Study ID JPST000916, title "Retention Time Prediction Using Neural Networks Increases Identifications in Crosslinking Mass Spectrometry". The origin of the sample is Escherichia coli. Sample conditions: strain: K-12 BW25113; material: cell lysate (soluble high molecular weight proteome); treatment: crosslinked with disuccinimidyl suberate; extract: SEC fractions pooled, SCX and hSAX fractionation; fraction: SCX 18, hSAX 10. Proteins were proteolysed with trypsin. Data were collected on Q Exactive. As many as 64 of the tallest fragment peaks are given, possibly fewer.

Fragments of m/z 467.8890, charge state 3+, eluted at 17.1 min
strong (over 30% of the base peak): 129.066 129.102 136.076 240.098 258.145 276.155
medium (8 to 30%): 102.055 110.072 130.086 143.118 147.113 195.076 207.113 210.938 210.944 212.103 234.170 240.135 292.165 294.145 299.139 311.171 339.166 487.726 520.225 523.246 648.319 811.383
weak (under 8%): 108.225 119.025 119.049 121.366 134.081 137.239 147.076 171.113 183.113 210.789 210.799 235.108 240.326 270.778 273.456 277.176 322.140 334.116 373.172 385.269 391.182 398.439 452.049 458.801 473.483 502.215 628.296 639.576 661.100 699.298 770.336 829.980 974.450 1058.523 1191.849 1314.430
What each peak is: 147.113 = y1, 276.155 = y2, 391.182 = y3, 520.225 = y4, 648.319 = y5, 811.383 = y6, 974.450 = y7, 487.726 = y7(2+), 523.246 = y8(2+), 129.102 = y1-18, 130.086 = y1-17, 258.145 = y2-18, 373.172 = y3-18, 502.215 = y4-18, 628.296 = y10-17(2+), 240.098 = b2-18, 339.166 = b3-18, 102.055 = a1, 143.118 = int. VA-28, 171.113 = int. VA, 207.113 = int. AY-28, 235.108 = int. AY, 292.165 = int. YK, 136.076 = imm(Y)
Ranked matches:
  EQVAYYKEDEK: 99%
Modifications: none
Elemental formula: C62H92N14O23
Calculated mass: 1400.6460 Da
Share of listed intensity explained: 65%
Cleavages seen: 8 of 10
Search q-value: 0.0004
Protein's organism: Escherichia coli
Precursor neutral mass: 1400.645 Da